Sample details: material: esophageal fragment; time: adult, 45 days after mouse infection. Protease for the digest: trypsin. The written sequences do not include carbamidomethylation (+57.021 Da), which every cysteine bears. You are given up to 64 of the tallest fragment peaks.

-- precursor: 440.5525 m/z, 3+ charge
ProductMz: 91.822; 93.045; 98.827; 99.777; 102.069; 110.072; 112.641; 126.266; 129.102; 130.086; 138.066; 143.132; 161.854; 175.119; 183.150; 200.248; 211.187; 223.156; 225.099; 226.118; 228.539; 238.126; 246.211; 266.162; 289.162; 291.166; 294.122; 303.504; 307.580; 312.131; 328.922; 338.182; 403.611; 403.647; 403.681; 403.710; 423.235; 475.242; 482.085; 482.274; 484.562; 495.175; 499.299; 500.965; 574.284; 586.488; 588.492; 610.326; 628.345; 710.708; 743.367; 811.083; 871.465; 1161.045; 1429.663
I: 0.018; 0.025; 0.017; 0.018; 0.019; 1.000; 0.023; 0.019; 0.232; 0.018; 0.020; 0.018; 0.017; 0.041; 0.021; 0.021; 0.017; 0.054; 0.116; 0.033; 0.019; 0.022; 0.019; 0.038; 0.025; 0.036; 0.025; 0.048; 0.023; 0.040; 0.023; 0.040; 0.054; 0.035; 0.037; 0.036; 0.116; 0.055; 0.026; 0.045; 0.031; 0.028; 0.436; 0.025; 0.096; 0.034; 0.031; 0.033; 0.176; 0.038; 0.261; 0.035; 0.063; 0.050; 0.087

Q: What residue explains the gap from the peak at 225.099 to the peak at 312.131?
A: The spacing comes out at 87.032. That corresponds to serine (S), residue mass 87.032.

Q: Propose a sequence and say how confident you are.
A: HSSHKDEPINR
Certainty: very high
Alternative assignments: none close

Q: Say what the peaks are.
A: imm. H 110.072, y1 175.119, b2 225.099, internal-HK 266.162, y2 289.162, b3-H2O 294.122, b3 312.131, y4-NH3 482.274, y4 499.299, y5-H2O 610.326, y5 628.345, y6 743.367, y7 871.465
Looks chimeric with: HSIHASNPGESGK, 3+, precursor 440.88. Ions: y3 291.166, b3 338.182, b4 475.242, y6 574.284